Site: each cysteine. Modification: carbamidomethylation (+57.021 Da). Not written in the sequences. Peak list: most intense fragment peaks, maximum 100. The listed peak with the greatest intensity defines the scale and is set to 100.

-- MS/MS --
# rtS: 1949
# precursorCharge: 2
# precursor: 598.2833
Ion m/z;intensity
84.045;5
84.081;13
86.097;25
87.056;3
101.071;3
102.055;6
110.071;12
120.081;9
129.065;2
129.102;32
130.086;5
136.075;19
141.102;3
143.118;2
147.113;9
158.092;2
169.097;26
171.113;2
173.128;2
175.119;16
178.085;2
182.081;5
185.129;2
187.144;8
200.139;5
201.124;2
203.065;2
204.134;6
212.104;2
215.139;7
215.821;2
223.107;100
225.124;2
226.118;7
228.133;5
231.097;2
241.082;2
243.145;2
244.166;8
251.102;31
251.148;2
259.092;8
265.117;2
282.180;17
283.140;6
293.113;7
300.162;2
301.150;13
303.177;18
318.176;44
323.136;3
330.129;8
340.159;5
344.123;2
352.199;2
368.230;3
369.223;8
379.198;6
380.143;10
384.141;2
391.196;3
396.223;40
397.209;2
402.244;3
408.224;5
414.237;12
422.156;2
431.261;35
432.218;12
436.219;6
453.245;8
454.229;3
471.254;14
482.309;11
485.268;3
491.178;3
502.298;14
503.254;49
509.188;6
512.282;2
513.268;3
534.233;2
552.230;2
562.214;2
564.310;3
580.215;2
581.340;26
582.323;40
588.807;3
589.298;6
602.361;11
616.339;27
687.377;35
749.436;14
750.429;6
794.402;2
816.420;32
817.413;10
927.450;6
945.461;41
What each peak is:
84.045	immonium E-H2O
86.097	immonium L/I
101.071	immonium Q
102.055	immonium E
136.075	immonium Y
158.092	y1-NH3
175.119	y1
185.129	internal-AI
223.107	a2
231.097	internal-EE-CO
241.082	internal-EE-H2O
251.102	b2
259.092	internal-EE
265.117	internal-YE-CO
293.113	internal-YE
300.162	y5-NH3 2+
303.177	y2
330.129	internal-EEA
380.143	b3
422.156	internal-YEE
432.218	y3
491.178	b4-H2O
503.254	y4
509.188	b4
552.230	a5
562.214	b5-H2O
580.215	b5
616.339	y5
687.377	y6
816.420	y7
927.450	y8-H2O
945.461	y8
Leading candidate: SYEEAIAEQR
Estimated probability: 99%
Modified residues: none | Error: +0.3 ppm | Backbone bonds with an ion: 8 of 9 | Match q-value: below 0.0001 | Residues the ladder does not order: S1-Y2

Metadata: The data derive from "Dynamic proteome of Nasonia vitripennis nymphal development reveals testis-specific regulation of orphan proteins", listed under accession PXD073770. Organism(s): Nasonia vitripennis. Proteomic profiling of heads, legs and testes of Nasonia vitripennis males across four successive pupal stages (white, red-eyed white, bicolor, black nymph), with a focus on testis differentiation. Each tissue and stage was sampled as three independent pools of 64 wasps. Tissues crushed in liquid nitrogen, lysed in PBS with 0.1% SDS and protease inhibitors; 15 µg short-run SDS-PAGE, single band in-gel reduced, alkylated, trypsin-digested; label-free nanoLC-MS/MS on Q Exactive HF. Proteins were proteolysed with trypsin. Instrument of acquisition: Q Exactive HF.